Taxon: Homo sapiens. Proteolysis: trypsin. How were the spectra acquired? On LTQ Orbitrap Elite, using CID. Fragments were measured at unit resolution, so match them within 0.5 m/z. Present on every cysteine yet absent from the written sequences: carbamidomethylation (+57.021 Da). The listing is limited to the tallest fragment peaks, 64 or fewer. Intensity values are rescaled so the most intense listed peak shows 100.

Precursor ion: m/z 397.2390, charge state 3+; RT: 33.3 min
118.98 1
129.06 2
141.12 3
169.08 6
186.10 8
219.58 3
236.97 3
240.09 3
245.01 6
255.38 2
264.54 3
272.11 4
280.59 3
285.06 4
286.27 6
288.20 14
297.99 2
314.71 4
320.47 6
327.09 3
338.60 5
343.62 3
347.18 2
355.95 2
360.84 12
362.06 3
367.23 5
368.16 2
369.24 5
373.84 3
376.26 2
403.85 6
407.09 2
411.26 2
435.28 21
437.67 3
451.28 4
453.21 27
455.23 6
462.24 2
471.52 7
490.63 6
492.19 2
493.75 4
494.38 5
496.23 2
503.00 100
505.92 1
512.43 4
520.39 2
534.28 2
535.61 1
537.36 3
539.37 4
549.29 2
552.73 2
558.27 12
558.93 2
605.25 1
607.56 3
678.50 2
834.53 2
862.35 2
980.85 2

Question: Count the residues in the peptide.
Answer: 11 residues.

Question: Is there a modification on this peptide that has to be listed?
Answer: No, none.

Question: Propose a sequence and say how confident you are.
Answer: GQVVKGSVFLR
Confidence: 99%

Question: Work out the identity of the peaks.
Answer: 169.08 is b2-NH3; 186.10 is b2; 288.20 is y2; 367.23 is b4-NH3; 368.16 is b4-NH3 iso1; 403.85 is y7^2; 435.28 is y3; 453.21 is y8^2; 503.00 is y9^2; 512.43 is b5; 534.28 is y4; 558.27 is y10-NH3^2 or y10-H2O^2

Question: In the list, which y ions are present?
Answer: y2, y3, y4, y7, y8 and y9.

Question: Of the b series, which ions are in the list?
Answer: b2 and b5.